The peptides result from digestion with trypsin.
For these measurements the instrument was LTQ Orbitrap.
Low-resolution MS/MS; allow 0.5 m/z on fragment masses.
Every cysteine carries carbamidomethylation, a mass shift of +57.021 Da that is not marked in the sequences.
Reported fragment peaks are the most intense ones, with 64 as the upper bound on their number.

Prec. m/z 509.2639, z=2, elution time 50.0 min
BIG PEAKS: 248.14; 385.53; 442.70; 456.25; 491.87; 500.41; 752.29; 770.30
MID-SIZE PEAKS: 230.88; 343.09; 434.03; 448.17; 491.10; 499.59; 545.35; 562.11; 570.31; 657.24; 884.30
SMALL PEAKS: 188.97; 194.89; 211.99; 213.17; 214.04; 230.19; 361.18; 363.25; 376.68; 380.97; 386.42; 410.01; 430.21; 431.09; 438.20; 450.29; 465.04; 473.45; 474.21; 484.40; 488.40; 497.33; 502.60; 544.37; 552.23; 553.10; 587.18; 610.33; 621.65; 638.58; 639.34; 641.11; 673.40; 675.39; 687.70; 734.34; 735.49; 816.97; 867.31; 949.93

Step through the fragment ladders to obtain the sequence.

Precursor at m/z 509.2639 and 2+, hence neutral mass 1016.513 Da.

Here is the y series, read from the C-terminus and starting from water plus a proton (19.018):
y2 248.14: +229.12 = a gap consistent with D + N, or K/Q + T
y3 361.18: +113.04 = L/I
y4 448.17: +86.99 = S
y5 562.11: +113.94 = N
y6 675.39: +113.28 = L/I
How far from the last y ion to MH+? 342.13 = a gap consistent with R + W

Reading from the N-terminal end, the b series starts at a proton (1.007):
b2 230.19: +229.18 = a gap consistent with D + N, or K/Q + T
b4 456.25: +226.06 = a gap consistent with E + P, or L/I + L/I
b5 570.31: +114.06 = N
b6 657.24: +86.93 = S
b7 770.30: +113.06 = L/I
b8 884.30: +114.00 = N
(MH+ - H2O) less the final b ion: 115.21 = D

b 230.19 plus y 675.39 differs from the neutral mass plus two protons by 112.95 = L/I

Combined: (229.18 Da)LLNSLND. These steps give only the mass of each gap. Mass does not tell L from I, so L stands for either.

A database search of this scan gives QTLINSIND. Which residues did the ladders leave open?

QT weighs 229.106, for the gap of 229.18.
Peptide mass: 1016.514 Da (calculated).

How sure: very strong
Explained peaks: {"y(2)": 248.14, "y(3)": 361.18, "y(4)": 448.17, "y(5)": 562.11, "y(6)": 675.39, "b(2)": 230.19, "b(4)": 456.25, "b(5)": 570.31, "b(6)": 657.24, "b(7)": 770.30, "b(8)": 884.30, "y(2)-NH3": 230.88, "y(4)-H2O": 430.21, "y(4)-NH3": 431.09, "b(2)-NH3": 213.17, "b(4)-H2O": 438.20, "b(5)-NH3": 553.10, "b(6)-H2O": 639.34, "b(7)-H2O": 752.29, "precursor-H2O++": 500.41}